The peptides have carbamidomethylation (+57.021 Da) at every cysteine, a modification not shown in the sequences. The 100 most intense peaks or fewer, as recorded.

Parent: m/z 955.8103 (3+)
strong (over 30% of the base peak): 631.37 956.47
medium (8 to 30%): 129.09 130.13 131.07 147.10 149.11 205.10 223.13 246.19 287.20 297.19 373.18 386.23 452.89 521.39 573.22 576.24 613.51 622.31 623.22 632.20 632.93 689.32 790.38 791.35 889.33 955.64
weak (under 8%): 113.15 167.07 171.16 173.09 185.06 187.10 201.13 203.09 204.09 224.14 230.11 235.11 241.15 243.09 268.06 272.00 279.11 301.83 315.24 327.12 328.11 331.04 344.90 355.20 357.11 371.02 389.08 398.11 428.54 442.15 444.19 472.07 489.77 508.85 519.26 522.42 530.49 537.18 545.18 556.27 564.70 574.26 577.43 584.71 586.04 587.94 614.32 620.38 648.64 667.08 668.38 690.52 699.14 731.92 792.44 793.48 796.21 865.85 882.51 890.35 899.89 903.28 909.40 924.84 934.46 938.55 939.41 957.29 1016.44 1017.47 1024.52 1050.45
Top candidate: FSIVHKIM[Oxidation]HS[Phospho]LN[Deamidated]VFLN[Deamidated]S[Phospho]FSILIK
Confidence in the match: possible
Lower-ranked matches: FS[Phospho]IVHKIM[Oxidation]HSLN[Deamidated]VFLNS[Phospho]FSILIK at M+1 [unlikely]; FS[Phospho]IVHKIM[Oxidation]HSLN[Deamidated]VFLN[Deamidated]S[Phospho]FSILIK [unlikely]; FS[Phospho]IVHKIM[Oxidation]HS[Phospho]LN[Deamidated]VFLN[Deamidated]SFSILIK [unlikely]
What each peak is for the leading candidate: {"129.09": "y1-H2O", "147.10": "y1", "235.11": "b2", "287.20": "y5++", "373.18": "y3", "452.89": "y8-H3PO4++", "573.22": "y5", "574.26": "y5 isotope", "1017.47": "y9-H3PO4", "1024.52": "b17-H3PO4++"}

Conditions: Source species: Plasmodium berghei anka. Sample details: strain: ANKA. Fragments were measured at unit resolution, so match them within 0.5 m/z.